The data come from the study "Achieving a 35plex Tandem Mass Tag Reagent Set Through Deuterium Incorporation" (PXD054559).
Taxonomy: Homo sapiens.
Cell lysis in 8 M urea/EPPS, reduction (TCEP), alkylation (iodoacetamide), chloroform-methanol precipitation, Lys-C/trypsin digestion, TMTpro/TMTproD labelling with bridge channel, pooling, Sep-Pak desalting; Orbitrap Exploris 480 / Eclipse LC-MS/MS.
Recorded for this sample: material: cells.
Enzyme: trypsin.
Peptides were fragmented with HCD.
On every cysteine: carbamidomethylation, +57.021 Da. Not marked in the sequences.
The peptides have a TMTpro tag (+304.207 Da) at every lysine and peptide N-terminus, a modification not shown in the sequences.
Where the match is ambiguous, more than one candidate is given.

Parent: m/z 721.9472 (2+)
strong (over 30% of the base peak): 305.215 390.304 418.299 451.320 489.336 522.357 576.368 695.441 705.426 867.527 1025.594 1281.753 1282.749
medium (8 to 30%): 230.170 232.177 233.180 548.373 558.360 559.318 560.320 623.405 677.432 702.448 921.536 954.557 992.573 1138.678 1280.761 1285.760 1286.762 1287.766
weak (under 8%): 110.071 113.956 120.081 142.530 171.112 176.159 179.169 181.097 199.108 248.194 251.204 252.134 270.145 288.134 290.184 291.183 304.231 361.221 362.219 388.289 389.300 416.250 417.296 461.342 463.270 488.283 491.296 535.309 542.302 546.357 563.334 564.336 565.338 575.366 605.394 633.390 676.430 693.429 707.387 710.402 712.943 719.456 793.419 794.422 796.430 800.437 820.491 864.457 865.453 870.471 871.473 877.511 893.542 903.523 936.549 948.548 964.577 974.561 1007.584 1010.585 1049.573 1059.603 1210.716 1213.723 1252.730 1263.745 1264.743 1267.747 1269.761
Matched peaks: 120.081 -> imm(F), 171.112 -> internal-PT-CO, 181.097 -> internal-PT-H2O, 199.108 -> internal-PT, 252.134 -> internal-PTA-H2O, 270.145 -> internal-PTA, 305.215 -> intact tag, 390.304 -> a1, 418.299 -> b1, 451.320 -> y1, 461.342 -> a2, 489.336 -> b2, 522.357 -> y2, 548.373 -> a3, 558.360 -> b3-H2O, 576.368 -> b3, 605.394 -> y3-H2O, 623.405 -> y3, 702.448 -> y4-H2O, 705.426 -> b4-H2O, 712.943 -> parent-H2O²⁺, 820.491 -> b5, 867.527 -> y5, 893.542 -> a6, 903.523 -> b6-H2O, 921.536 -> b6, 936.549 -> y6-H2O, 954.557 -> y6, 964.577 -> a7, 974.561 -> b7-H2O, 992.573 -> b7, 1007.584 -> y7-H2O, 1025.594 -> y7
First choice: IASFPTAK
Estimated probability: 0.99
Modifications: only the fixed ones
Precursor mass error: +0.6 ppm
Intensity explained: 59%
Bond coverage: 6 of 7